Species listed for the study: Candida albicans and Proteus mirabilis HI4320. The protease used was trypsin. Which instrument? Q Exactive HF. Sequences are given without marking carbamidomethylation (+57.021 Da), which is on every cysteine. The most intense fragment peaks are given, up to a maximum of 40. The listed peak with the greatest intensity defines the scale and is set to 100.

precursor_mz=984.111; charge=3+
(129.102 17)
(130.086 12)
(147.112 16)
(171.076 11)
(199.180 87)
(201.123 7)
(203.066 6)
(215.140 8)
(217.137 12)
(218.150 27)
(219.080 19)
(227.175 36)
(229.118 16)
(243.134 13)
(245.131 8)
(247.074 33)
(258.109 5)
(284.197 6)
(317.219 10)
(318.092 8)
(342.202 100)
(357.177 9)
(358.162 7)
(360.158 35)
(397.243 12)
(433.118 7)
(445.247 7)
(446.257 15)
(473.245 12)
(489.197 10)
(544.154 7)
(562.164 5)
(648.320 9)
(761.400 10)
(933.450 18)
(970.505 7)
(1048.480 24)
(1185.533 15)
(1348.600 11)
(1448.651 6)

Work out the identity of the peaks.
147.11	y1
218.15	y2
317.22	y3
446.26	y4
648.32	y6
761.40	y7
933.45	y9
1048.48	y10
1185.53	y11
1348.60	y12
227.18	b2
342.20	b3
473.25	b4
129.10	y1-H2O
130.09	y1-NH3
201.12	y2-NH3
199.18	a2
445.25	a4
203.07	DS internal
215.14	LE-CO internal
217.14	ML-CO internal
219.08	DM-CO internal
229.12	ID internal
243.13	LE internal
245.13	ML internal
247.07	DM internal
258.11	QE internal
318.09	DSD internal
357.18	VQE internal
358.16	LED internal
360.16	IDM internal
433.12	DSDD internal
489.20	DMLE internal

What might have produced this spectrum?
LIDMLEDSDDVQEVYHN[Deamidated]GDISDEVAK
Match confidence: almost certain

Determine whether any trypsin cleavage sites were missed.
None present.